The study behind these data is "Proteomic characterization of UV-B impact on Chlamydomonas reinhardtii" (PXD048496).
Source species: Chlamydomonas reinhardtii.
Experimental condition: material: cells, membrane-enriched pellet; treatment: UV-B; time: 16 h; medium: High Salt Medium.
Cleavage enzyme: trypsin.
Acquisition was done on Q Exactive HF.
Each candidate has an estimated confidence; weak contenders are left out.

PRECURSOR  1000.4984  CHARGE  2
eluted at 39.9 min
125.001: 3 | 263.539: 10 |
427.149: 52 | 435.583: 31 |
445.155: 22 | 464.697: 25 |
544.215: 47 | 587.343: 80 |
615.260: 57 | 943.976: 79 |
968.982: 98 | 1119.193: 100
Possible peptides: {"[Formyl]-ADETVAVEEVAAAEPASGKK": "possible, 40%", "none of these": "possible, 60%"}
Neutral mass: 1998.982 Da
Identified fragments:
587.343,y6
445.155,b4
544.215,b5
615.260,b6
427.149,b4-H2O